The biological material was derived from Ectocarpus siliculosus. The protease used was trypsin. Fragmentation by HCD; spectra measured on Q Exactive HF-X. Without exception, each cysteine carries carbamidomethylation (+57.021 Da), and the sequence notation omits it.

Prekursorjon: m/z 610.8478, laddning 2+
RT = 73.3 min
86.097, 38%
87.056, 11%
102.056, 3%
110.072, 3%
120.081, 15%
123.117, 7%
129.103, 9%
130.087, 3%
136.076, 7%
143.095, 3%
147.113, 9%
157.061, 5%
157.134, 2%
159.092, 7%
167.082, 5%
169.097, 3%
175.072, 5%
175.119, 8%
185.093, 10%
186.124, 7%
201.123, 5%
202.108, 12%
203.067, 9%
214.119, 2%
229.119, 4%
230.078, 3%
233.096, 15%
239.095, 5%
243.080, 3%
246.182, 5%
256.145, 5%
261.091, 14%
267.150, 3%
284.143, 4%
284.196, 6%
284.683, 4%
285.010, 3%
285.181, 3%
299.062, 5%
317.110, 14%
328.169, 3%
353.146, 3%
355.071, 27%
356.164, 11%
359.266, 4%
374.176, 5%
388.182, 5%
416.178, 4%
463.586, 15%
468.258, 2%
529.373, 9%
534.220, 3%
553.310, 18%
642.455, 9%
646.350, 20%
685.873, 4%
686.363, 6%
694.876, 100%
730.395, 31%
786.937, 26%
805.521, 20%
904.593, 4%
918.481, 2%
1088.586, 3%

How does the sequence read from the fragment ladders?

A neutral mass of 1219.681 Da follows from the precursor at m/z 610.8478 with charge 2+.

y series | from C-terminus | start H2O + H+ (19.018):
y1 147.113: +128.095 = K
y2 246.182: +99.069 = V
y3 359.266: +113.084 = L/I
y5 529.373: +170.107 = perhaps A + V, or G + L/I (order unknown)
y6 642.455: +113.082 = L/I
y7 805.521: +163.066 = Y
y8 904.593: +99.072 = V
Interval from the last y ion to the full peptide (MH+): 316.10 = a gap that this step does not resolve

Reading from the N-terminal end, the b series starts at a proton (1.007):
b2 203.067: +202.060 = perhaps A + M, or D + S (order unknown)
b3 317.110: +114.043 = N
b4 416.178: +99.068 = V

Combined: [202.060]NVYL[170.107]LVK. These steps give only the mass of each gap. Leu and Ile weigh the same, so both are written L.

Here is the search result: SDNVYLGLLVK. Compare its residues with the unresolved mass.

- SD: calculated 202.059, observed 202.060
- GL: calculated 170.106, observed 170.107
Peptide mass: 1219.681 Da (calculated).

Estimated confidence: 0.99
Ions assigned: L/I immonium = 86.097 | N immonium = 87.056 | y1-H2O = 129.103 | y1-NH3 = 130.087 | Y immonium = 136.076 | y1 = 147.113 | a2 = 175.072 | b2 = 203.067 | y2 = 246.182 | internal-LGL = 284.196 | b3 = 317.110 | y3 = 359.266 | a4 = 388.182 | b4 = 416.178 | y5 = 529.373 | y6 = 642.455 | y7 = 805.521 | y8 = 904.593